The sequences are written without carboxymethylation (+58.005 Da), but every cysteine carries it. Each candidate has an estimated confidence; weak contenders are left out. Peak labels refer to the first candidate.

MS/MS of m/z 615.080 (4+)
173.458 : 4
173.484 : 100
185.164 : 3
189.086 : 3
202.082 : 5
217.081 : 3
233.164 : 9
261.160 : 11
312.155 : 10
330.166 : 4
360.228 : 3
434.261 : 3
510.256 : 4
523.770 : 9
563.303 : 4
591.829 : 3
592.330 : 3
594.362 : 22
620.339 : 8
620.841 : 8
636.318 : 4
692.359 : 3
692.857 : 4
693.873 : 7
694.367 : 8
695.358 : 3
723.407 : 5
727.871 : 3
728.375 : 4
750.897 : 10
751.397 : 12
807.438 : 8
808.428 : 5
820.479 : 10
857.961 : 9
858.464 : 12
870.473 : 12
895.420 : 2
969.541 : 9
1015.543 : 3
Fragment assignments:
a2: 189.086
b2: 217.081
b3-H2O: 312.155
b3: 330.166
y11++: 591.829
y11++ 13C: 592.330
y12++: 620.339
y12++ 13C: 620.841
y13++: 693.873
y14++: 750.897
y14++ 13C: 751.397
y15++: 807.438
y8: 820.479
y16++: 857.961
y16++ 13C: 858.464
Leading candidate: DTLVSNLTLNFGPQHPAAHGVLR - 90%
Chemical formula: C109H173N33O32
Calculated monoisotopic mass: 2456.2924 Da
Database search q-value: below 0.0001

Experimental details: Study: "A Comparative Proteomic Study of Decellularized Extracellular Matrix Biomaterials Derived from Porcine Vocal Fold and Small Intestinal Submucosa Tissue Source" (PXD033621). This sample is of Sus scrofa origin. The enzyme used for digestion was trypsin. MS used: Orbitrap Fusion.